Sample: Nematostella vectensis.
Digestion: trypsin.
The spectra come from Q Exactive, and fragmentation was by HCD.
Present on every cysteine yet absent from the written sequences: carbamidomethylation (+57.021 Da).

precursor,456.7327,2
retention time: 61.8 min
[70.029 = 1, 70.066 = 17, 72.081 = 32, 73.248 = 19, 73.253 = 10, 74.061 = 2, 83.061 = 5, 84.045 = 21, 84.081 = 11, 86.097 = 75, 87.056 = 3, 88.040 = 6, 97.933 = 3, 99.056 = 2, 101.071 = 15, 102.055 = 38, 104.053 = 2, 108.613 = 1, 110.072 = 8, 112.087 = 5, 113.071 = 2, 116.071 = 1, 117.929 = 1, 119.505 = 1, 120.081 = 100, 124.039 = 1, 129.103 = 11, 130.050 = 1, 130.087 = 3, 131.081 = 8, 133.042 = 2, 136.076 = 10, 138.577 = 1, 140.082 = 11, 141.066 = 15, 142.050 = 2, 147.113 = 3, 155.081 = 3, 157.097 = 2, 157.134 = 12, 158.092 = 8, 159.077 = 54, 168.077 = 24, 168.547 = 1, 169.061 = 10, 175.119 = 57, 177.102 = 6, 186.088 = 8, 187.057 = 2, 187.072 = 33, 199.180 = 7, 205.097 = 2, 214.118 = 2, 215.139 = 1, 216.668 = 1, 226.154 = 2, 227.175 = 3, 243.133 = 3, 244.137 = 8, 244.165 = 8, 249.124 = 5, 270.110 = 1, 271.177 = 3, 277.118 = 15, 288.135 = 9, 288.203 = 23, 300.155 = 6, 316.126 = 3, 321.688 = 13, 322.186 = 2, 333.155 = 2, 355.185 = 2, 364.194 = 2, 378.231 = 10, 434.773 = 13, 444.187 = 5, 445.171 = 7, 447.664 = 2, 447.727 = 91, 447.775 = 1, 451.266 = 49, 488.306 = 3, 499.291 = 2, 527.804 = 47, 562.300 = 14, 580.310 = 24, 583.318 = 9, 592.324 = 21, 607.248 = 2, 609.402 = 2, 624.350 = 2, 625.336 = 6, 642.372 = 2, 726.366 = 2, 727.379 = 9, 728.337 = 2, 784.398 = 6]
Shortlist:
#1 QGFEYIR (99%)
Mods: none | Elemental formula: C42H61N11O12 | Theoretical neutral mass: 911.4501 Da | Precursor error: +0.8 ppm | Bonds covered: 6 of 6 | Protein match: Bifunctional purine biosynthesis protein ATIC (NEMVEDRAFT_v1g170139, A7SFU6) | Location: 94-100 | Organism: Nematostella vectensis | Measured neutral mass: 911.451 Da | Order not shown by the fragments: none
Assignments:
175.12	y_1
288.20	y_2
451.27	y_3
580.31	y_4
727.38	y_5
364.19	y_5 2+
784.40	y_6
186.09	b_2
333.16	b_3
271.18	y_2-NH3
562.30	y_4-H2O
355.19	y_5-H2O 2+
168.08	b_2-H2O
169.06	b_2-NH3
316.13	b_3-NH3
444.19	b_4-H2O
445.17	b_4-NH3
607.25	b_5-H2O
101.07	a_1
158.09	a_2
447.73	parent-H2O 2+
177.10	GF-CO internal
205.10	GF internal
249.12	FE-CO internal
277.12	FE internal
84.05	immonium E-H2O
86.10	immonium L/I
102.06	immonium E
112.09	immonium R-NH3
120.08	immonium F
136.08	immonium Y